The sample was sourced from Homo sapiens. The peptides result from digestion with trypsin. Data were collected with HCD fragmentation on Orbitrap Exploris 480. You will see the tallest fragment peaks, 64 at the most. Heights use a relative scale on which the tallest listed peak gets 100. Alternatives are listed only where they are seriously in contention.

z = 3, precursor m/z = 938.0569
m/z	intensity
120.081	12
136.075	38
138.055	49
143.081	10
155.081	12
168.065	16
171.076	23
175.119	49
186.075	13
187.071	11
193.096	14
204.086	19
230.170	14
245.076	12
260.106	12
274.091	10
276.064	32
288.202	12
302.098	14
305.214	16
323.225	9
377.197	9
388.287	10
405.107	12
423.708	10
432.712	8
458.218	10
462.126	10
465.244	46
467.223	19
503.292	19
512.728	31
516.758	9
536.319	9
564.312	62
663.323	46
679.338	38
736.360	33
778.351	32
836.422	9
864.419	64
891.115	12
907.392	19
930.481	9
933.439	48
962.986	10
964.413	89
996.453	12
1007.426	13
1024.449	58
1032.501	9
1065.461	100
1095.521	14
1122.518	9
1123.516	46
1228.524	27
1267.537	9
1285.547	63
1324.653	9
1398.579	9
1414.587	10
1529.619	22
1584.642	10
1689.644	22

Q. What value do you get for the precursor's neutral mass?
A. A neutral mass of 2811.149 Da follows from (m/z − 1.00728) × 3.

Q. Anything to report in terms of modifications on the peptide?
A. Yes, modified as follows: a TMTpro tag on the N-terminus, carbamidomethylation on C1, deamidation on N3, carbamidomethylation on C6, carbamidomethylation on C8 and carbamidomethylation on C17.

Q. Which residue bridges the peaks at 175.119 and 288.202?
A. They sit 113.083 apart, and that matches leucine or isoleucine (L/I) (residue mass 113.084).

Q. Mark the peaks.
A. 136.075 = imm. Y; 175.119 = y1+; 187.071 = int. EG; 245.076 = int. DE; 260.106 = int. C[Carbamidomethyl]V; 276.064 = int. C[Carbamidomethyl]D; 288.202 = y2+; 302.098 = int. DEG; 305.214 = cleaved tag; 405.107 = int. C[Carbamidomethyl]DE; 462.126 = int. C[Carbamidomethyl]DEG; 465.244 = b1+; 503.292 = y4+; 536.319 = a2+; 564.312 = b2+; 663.323 = y5+; 679.338 = b3+; 736.360 = b4+; 778.351 = y6+; 836.422 = a5+; 864.419 = b5+; 907.392 = y7+; 964.413 = y8+; 996.453 = a6+; 1007.426 = b6-NH3+; 1024.449 = b6+; 1065.461 = y9+; 1095.521 = a7+; 1123.516 = b7+; 1228.524 = y10+; 1267.537 = y11-H2O+; 1285.547 = y11+; 1398.579 = b9+; 1414.587 = y12+; 1529.619 = y13+; 1584.642 = b11+; 1689.644 = y14+

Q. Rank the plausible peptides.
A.
1) [TMTpro]-C[Carbamidomethyl]VN[Deamidated]GQC[Carbamidomethyl]VC[Carbamidomethyl]DEGYTGEDC[Carbamidomethyl]SQLR | confident, 99%

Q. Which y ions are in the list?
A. y1, y2, y4, y5, y6, y7, y8, y9, y10, y11, y12, y13 and y14.

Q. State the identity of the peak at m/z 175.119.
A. The identity of the m/z 175.119 peak is y1+: the last residue (R), charge 1+.